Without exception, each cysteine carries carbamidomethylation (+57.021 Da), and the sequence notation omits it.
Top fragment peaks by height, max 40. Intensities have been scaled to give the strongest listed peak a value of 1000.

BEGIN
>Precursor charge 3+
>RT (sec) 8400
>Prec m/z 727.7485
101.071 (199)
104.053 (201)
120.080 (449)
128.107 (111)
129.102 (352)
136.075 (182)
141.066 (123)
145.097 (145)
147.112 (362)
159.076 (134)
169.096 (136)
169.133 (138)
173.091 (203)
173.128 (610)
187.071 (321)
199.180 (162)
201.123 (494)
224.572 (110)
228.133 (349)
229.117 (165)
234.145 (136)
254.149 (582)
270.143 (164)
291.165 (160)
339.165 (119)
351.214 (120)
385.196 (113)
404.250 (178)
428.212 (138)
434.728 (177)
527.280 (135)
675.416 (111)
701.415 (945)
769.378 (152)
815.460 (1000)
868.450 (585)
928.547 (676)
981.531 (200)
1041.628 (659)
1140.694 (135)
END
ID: ASIPATSAVQNVLINPSLIGSK at M+1
Confidence: probable
Alternatives: none in contention
Formula: C96H166N26O31
Monoisotopic mass: 2179.2212 Da
Share of listed intensity explained: 71%
Precursor neutral mass: 2180.224 Da (M+1 peak)
Interpreted peaks: y1 at 147.112, y2 at 234.145, y3 at 291.165, y4 at 404.250, y7 at 701.415, y7++ at 351.214, y8 at 815.460, y9 at 928.547, y10 at 1041.628, y11 at 1140.694, b2 at 159.076, y1-H2O at 129.102, b2-H2O at 141.066, b3-H2O at 254.149, int. AT-CO at 145.097, int. PA at 169.096, int. AT at 173.091, int. SI-CO at 173.128, int. SI at 201.123, int. VQ at 228.133, int. PAT at 270.143, int. PATSA at 428.212, int. PATSAV at 527.280, immonium Q at 101.071

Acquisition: The biological material was derived from Homo sapiens. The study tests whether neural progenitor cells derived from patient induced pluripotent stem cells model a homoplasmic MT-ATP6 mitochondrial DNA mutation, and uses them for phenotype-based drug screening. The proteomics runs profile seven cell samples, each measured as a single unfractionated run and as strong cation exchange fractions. Sample details: method: strong cation exchange fractionation; extract: strong cation exchange peptide fraction; fraction: SCX fraction 3. Digestion protease: trypsin. The technique used to fragment the peptides was HCD.